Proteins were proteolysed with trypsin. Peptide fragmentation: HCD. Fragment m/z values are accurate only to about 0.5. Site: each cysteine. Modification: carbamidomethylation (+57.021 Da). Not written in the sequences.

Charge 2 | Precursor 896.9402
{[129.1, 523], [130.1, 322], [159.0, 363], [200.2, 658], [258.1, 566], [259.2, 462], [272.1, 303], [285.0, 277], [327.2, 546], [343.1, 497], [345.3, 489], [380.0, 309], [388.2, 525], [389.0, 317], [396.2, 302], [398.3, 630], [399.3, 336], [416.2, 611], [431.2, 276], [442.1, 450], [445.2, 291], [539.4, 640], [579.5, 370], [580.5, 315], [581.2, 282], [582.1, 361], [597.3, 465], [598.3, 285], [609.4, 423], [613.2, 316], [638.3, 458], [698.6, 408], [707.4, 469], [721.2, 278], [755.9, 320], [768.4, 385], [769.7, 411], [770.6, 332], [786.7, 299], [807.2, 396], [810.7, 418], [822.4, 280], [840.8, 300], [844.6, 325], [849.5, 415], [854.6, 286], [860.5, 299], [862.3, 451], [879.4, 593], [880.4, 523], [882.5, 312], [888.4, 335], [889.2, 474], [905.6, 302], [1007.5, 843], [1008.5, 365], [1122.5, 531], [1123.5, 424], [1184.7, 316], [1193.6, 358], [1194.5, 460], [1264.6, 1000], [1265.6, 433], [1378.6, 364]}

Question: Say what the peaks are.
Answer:
y11+ 1264.6
y8+ 1007.5
b4+ 416.2
y7+ 879.4
b2+ 258.1
b3-H2O+ 327.2
y9+ 1122.5
b3+ 345.3
y5+ 707.4
y10++ 597.3
y11+ M+1 1265.6
y9+ M+1 1123.5
y14++ or b8-H2O+ 768.4
y8+ M+1 1008.5
imm W 159.0
y10+ 1193.6
y6+ 822.4
y3+ 431.2

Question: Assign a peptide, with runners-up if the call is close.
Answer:
#1 AWSALAADQGDFEKQR [99%]

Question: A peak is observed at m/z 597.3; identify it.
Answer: The peak at m/z 597.3 is y10++: the last 10 residues (ADQGDFEKQR), charge 2+.

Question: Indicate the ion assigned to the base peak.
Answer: It is y11+ at m/z 1264.6: the last 11 residues (AADQGDFEKQR), charge 1+.